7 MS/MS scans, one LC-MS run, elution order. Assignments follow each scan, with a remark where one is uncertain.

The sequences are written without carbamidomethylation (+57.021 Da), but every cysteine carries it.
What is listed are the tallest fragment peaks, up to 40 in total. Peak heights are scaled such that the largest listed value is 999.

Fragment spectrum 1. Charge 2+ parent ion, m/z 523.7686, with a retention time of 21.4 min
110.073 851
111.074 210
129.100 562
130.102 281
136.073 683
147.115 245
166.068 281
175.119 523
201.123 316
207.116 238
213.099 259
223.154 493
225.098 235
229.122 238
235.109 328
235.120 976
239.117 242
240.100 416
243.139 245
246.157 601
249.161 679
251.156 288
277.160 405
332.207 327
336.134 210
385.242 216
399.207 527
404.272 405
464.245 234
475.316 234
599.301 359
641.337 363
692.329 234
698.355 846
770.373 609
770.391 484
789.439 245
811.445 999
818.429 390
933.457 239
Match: LYELESHR (0.99)
Peak labels: 175.12 [y1] | 399.21 [y3] | 641.34 [y5] | 770.37 [y6] | 933.46 [y7] | 277.16 [b2] | 249.16 [a2] | 110.07 [H immonium] | 136.07 [Y immonium]

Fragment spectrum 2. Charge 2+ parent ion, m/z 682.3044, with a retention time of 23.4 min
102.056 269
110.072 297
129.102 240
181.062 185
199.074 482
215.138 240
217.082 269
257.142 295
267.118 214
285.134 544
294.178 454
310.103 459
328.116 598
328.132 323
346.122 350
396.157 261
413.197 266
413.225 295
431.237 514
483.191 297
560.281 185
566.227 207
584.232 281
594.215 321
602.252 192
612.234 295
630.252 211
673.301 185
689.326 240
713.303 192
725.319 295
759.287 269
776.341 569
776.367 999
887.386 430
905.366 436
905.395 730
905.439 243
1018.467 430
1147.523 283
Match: ESEIESEEHFK (0.99)
Peak labels: 294.18 [y2] | 431.24 [y3] | 560.28 [y4] | 689.33 [y5] | 776.37 [y6] | 905.40 [y7] | 1018.47 [y8] | 1147.52 [y9] | 217.08 [b2] | 346.12 [b3] | 129.10 [y1-H2O] | 413.23 [y3-H2O] | 887.39 [y7-H2O] | 199.07 [b2-H2O] | 328.12 [b3-H2O] | 102.06 [a1] | 673.30 [precursor-H2O++] | 285.13 [internal HF] | 110.07 [H immonium]

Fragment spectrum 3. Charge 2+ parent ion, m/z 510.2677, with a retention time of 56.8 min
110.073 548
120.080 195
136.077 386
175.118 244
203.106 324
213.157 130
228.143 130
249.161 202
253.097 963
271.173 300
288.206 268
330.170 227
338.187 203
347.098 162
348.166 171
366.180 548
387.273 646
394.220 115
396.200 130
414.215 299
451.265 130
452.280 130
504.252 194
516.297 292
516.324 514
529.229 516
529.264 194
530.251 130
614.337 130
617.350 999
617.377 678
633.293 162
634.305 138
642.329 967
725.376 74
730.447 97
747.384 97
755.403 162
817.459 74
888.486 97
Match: ECLTEVIR (0.90)
Peak labels: 175.12 [y1] | 288.21 [y2] | 387.27 [y3] | 516.32 [y4] | 617.35 [y5] | 730.45 [y6] | 271.17 [y2-NH3] | 330.17 [internal TEV]

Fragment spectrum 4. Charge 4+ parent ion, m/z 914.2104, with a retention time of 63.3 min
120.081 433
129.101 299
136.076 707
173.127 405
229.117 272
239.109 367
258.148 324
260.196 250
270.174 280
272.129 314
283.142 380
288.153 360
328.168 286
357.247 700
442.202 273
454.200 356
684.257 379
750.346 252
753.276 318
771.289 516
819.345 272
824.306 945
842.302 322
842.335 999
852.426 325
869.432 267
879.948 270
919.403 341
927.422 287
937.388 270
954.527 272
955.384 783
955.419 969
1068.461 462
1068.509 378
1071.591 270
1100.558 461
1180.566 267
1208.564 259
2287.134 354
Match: SQHTDDSALLVSLSGLDGVSCVATRPHSSAFTPLK (0.90)
Peak labels: 260.20 [y2] | 357.25 [y3] | 879.95 [y16++] | 1100.56 [y21++] | 2287.13 [y22] | 454.20 [b4] | 684.26 [b6] | 771.29 [b7] | 842.34 [b8] | 955.42 [b9] | 1068.51 [b10] | 129.10 [y1-H2O] | 753.28 [b7-H2O] | 824.31 [b8-H2O] | 937.39 [b9-H2O] | 229.12 [internal LD] | 288.15 [internal SLS] | 120.08 [F immonium]

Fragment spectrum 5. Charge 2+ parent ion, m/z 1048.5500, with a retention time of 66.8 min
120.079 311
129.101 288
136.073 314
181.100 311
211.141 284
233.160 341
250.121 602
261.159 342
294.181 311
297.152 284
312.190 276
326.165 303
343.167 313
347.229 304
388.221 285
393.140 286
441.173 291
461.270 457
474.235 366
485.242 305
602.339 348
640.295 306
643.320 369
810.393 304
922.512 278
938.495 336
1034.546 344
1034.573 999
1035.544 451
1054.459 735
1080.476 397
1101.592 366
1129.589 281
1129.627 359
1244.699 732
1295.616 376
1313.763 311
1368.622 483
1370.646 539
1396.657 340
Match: NYYNDITLNNLALINSLK (0.60)
Peak labels: 347.23 [y3] | 461.27 [y4] | 1313.76 [y12] | 441.17 [b3] | 129.10 [y1-H2O] | 250.12 [a2] | 136.07 [Y immonium]

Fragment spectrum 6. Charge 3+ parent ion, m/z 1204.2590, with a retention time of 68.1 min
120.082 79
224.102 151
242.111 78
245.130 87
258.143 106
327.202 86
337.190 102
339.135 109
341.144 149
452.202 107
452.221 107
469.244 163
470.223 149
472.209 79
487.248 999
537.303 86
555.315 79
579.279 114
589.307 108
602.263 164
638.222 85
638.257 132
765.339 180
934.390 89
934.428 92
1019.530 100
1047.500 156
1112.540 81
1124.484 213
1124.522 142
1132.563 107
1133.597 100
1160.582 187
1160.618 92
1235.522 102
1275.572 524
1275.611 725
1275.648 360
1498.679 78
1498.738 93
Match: YCVRPNSGIIDPGSIVTVSVMLQPFDYDPNEK (0.90)
Peak labels: 487.25 [y4] | 765.34 [y6] | 1124.48 [y9] | 934.43 [b8] | 1047.50 [b9] | 1160.58 [b10] | 1275.61 [b11] | 258.14 [y2-H2O] | 469.24 [y4-H2O] | 470.22 [y4-NH3] | 1235.52 [y10-NH3] | 224.10 [internal PGS-H2O] | 242.11 [internal PGS] | 245.13 [internal ML] | 341.14 [internal PNE] | 555.32 [internal PGSIVT] | 120.08 [F immonium]

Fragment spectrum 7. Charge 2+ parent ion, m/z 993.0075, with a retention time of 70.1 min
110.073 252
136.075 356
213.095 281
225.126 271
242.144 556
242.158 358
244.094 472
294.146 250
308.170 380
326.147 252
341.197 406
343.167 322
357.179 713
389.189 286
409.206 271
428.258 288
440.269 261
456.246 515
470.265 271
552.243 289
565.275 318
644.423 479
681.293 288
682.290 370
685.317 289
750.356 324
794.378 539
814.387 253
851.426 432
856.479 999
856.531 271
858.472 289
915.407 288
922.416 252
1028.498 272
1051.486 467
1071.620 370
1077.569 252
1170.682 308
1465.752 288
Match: IQDVLQM(ox)LLTEYLDM(ox)K (0.90)
Peak labels: 294.15 [y2] | 685.32 [y5] | 915.41 [y7] | 1028.50 [y8] | 357.18 [b3] | 456.25 [b4] | 1465.75 [y12-CH4SO] | 225.13 [b2-NH3] | 136.08 [Y immonium]

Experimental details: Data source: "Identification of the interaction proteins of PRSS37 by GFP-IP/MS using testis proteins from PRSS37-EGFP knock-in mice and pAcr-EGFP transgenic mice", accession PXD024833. The analysed material came from Mus musculus. The study seeks interaction partners of the testis serine protease PRSS37. GFP immunoprecipitations from testis lysates of PRSS37-EGFP knock-in heterozygous mice (three) were compared with those from pAcr-EGFP transgenic mice (three), which served as negative controls for nonspecific binding to anti-GFP beads. Testis lysates immunoprecipitated with anti-GFP mAb magnetic beads; SDS elution, TCA precipitation, reduction/alkylation, trypsin digestion; nanoLC C18 90 min gradient on TripleTOF 5600, IDA mode. Sample details: material: testis; genotype: PRSS37-EGFP knock-in heterozygous; extract: anti-GFP immunoprecipitation. Proteins were cut into peptides with trypsin. The data come from TripleTOF 5600.